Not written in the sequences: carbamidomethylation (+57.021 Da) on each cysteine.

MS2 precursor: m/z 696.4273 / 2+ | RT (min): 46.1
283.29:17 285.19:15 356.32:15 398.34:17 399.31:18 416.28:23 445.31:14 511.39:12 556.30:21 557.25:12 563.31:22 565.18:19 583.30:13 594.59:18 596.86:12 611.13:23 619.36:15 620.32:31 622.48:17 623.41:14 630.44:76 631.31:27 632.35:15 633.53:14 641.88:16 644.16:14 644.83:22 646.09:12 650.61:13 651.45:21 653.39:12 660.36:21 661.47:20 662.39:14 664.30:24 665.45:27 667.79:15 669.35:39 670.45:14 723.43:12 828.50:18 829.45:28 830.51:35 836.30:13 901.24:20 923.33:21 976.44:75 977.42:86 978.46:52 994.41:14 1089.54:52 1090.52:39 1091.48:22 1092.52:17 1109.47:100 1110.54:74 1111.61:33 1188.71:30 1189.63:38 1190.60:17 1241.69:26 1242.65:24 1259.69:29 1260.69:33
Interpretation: K(+4)AVIFCLSADK(+4)K(+4) - near certain
Molecular formula: C62H94[2H]12N16O17S; Theoretical neutral mass: 1390.8396 Da; Cleavages seen: 10 of 11; Protein match: Destrin (DSTN, P60981); Order taken from the database: S8-A9
Annotation: y2 at 283.29, y5 at 556.30, y6 at 669.35, y7 at 829.45, y8 at 976.44, y9 at 1089.54, y10 at 1188.71, y11 at 1259.69, y11++ at 630.44, b4 at 416.28, b5 at 563.31, b6 at 723.43, b9 at 994.41, b10 at 1109.47, b11 at 1241.69, b3-H2O at 285.19, b4-NH3 at 399.31, b4-H2O or y3 at 398.34, y6 13C at 670.45, y9 13C at 1090.52, b10 13C at 1110.54

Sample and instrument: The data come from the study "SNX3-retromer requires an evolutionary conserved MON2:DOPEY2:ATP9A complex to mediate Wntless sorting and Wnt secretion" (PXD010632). Organism: Homo sapiens. Conditions of this sample: strain: RPE-1; material: cell lysate; extract: GFP nanotrap immunoprecipitation; silac channels: GFP (light), GFP-SNX3 (medium), GFP-SNX12 (heavy). Proteolytic enzyme: trypsin. Instrument: LTQ Orbitrap Velos, CID. Fragment tolerance: 0.5 m/z.